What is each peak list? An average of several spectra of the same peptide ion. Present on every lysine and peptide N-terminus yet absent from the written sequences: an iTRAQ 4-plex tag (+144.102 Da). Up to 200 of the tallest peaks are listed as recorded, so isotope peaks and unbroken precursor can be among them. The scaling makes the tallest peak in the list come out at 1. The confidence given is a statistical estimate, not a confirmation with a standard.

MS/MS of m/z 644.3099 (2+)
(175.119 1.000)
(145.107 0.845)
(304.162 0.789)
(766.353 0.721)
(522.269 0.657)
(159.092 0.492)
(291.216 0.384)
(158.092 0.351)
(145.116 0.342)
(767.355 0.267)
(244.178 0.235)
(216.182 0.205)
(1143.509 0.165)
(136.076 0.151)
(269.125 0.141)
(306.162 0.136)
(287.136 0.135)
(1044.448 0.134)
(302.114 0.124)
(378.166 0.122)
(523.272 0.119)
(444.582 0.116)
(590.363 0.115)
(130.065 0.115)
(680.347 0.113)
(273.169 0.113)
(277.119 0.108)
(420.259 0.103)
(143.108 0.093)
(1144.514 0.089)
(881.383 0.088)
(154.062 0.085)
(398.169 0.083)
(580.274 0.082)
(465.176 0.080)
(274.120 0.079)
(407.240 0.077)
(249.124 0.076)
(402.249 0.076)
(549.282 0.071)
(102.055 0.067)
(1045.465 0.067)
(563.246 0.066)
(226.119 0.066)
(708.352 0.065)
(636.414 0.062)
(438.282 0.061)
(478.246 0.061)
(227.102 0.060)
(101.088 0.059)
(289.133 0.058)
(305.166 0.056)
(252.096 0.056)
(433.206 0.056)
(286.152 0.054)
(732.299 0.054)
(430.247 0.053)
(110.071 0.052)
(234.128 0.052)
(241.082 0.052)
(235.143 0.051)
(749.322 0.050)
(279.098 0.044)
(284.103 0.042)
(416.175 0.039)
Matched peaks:
175.119 y1
304.162 y2
433.206 y3
580.274 y4
766.353 y5
881.383 y6
1044.448 y7
244.178 b1
407.240 b2
522.269 b3
708.352 b4
158.092 y1-NH3
286.152 y2-H2O
287.136 y2-NH3
416.175 y3-NH3
563.246 y4-NH3
749.322 y5-NH3
216.182 a1
680.347 a4
249.124 int. FE-CO
274.120 int. DW-CO
277.119 int. FE
279.098 int. YD
302.114 int. DW
465.176 int. YDW
102.055 imm. E
136.076 imm. Y
159.092 imm. W
145.107 tag ion
305.166 y2 iso1
523.272 b3 iso1
767.355 y5 iso1
1045.465 y7 iso1
First choice: VYDWFEER
Posterior probability: 99%
Theoretical neutral mass: 1286.6053 Da
Bonds covered: 7 of 7

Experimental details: The sample originates from Arabidopsis thaliana. Fragmentation by HCD.